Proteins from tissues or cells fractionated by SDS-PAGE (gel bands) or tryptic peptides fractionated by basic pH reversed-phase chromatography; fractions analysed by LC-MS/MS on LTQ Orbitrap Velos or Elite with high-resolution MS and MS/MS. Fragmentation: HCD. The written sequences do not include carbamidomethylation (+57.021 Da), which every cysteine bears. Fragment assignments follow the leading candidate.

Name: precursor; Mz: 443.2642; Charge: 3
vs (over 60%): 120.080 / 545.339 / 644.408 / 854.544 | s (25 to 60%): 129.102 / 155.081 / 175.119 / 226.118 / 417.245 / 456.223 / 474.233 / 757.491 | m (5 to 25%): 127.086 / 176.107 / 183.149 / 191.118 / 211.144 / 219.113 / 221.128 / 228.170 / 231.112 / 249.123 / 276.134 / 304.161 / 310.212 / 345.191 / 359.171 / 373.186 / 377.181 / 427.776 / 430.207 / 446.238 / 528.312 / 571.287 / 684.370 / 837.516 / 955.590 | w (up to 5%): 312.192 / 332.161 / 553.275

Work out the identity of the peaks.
[(175.119, "y1"), (304.161, "y2"), (417.245, "y3"), (545.339, "y4"), (644.408, "y5"), (757.491, "y6"), (854.544, "y7"), (427.776, "y7++"), (955.590, "y8"), (155.081, "b2"), (226.118, "b3"), (373.186, "b4"), (474.233, "b5"), (571.287, "b6"), (684.370, "b7"), (528.312, "y4-NH3"), (837.516, "y7-NH3"), (456.223, "b5-H2O"), (553.275, "b6-H2O"), (127.086, "a2"), (345.191, "a4"), (446.238, "a5"), (183.149, "internal PL-CO"), (191.118, "internal AF-CO"), (211.144, "internal PL"), (219.113, "internal AF"), (221.128, "internal FT-CO"), (228.170, "internal VK"), (231.112, "internal FT-H2O"), (249.123, "internal FT"), (276.134, "internal GAF"), (310.212, "internal PLV"), (312.192, "internal TPL"), (377.181, "internal GAFT"), (120.080, "Imm-F")]

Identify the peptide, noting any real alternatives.
PGAFTPLVKLER
Match confidence: 99%

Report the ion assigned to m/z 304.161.
m/z 304.161 corresponds to y2, i.e. the last 2 residues (ER), charge 1+.

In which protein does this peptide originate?
Decorin (DCN, P07585), residues 122 to 133.

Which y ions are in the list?
y1, y2, y3, y4, y5, y6, y7 and y8.